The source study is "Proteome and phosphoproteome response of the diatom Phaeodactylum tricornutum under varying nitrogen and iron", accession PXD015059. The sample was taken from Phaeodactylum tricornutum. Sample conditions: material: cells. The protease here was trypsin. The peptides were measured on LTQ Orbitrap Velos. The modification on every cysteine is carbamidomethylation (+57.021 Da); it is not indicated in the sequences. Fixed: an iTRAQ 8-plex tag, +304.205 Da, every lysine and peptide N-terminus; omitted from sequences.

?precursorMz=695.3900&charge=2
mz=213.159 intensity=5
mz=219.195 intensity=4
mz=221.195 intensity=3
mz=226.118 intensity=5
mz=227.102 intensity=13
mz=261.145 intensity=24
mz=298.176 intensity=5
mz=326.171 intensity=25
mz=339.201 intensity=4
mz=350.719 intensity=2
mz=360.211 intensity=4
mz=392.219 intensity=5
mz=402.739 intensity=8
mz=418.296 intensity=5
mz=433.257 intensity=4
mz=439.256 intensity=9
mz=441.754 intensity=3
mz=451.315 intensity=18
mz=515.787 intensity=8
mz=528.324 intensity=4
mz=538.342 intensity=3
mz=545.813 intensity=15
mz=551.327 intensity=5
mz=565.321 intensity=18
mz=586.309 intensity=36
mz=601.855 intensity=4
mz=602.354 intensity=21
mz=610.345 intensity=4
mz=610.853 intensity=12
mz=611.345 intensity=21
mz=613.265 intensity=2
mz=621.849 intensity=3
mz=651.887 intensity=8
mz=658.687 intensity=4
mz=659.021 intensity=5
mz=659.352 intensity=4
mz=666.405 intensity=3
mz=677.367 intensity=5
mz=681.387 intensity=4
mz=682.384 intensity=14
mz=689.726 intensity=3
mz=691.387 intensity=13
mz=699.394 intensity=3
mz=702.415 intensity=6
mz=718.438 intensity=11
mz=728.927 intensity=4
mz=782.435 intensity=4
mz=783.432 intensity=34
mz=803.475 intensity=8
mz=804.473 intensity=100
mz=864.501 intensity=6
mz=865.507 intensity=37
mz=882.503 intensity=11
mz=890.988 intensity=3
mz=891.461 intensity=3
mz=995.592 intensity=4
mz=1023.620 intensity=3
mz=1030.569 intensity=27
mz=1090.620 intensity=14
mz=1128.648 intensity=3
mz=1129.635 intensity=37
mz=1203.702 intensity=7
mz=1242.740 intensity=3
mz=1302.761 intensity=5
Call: SDAIIPEVLE, secure
Modified residues: only the fixed ones | Precursor error: -3.7 ppm | Matched intensity: 49% | Bonds covered: 5 of 9 | Taxon: Phaeodactylum tricornutum
Labelled peaks:
mz,ion
804.473,b5
1129.635,b8
865.507,y8-H2O
586.309,y5
1030.569,b7
326.171,internal-PEV
261.145,y2
227.102,internal-PE
691.387,b4
439.256,internal-IPEV
213.159,internal-VL
360.211,y3
681.387,y6-H2O
1242.740,b9
699.394,y6